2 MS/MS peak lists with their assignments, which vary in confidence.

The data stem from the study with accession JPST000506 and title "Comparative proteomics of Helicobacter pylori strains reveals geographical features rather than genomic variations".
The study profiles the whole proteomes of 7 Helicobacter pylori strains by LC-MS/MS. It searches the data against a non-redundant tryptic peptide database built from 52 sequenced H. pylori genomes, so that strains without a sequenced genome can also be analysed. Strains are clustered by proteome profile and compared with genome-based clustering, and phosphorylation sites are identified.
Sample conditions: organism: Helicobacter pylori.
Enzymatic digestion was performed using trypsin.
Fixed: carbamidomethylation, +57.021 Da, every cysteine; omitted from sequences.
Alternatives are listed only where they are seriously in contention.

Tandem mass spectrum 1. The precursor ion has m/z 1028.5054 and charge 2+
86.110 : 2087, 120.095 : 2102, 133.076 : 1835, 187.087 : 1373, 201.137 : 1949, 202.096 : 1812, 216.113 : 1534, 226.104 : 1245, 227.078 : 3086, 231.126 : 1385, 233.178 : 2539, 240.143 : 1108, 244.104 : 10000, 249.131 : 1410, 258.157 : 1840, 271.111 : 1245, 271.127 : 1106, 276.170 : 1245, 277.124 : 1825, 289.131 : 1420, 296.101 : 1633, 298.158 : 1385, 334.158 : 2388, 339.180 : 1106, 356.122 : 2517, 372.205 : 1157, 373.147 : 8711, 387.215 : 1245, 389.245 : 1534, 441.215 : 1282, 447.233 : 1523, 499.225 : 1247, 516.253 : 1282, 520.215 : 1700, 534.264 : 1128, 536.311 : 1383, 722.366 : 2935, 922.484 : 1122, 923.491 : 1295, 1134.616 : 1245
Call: DQEFISNSIVSLGEFIEK picked at isotope +1 (tentative, 50%) / DQEFISN[Deamidated]SIVSLGEFIEK (speculative, 35%)
From protein: Outer membrane protein assembly factor BamD (bamD, O25930)
Peak assignments, assuming the first: b2 at 244.104, y2-H2O at 258.157, b3-NH3 at 356.122, y3-NH3 at 372.205, b3 at 373.147, y3 at 389.245, LGEF internal at 447.233, b4 at 520.215, y4 at 536.311, y6 at 722.366, y8 at 922.484, y8 M+1 at 923.491, y10 at 1134.616

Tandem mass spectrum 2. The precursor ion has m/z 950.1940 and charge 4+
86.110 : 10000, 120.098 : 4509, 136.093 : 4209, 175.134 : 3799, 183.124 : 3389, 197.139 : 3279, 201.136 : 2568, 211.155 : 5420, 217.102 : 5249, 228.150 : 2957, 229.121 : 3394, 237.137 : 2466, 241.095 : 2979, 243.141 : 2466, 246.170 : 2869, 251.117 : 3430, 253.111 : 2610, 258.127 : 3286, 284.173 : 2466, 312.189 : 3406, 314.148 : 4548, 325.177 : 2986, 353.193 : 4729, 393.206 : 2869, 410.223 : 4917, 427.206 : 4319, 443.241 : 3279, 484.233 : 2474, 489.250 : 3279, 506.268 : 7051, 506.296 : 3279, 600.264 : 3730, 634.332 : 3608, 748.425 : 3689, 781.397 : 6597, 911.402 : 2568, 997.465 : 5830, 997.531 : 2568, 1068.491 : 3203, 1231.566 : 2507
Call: LNNFDSSLFAPLMEEISELTSLDYASEFQPSFR (speculative, 30%) / LNNFDSSLFAPLMEEISALTSLDYESEFQPSFR (speculative, 15%) / LNNFDSSLFAPLMEEISELTGLDYTSEFQPSFR (speculative, 15%)
Peak assignments, assuming the first: ISEL internal at 443.241, b4 at 489.250, y4 at 506.268, PLMEE internal at 600.264, y5 at 634.332, y6 at 781.397, y8 at 997.465, y9 at 1068.491, y10 at 1231.566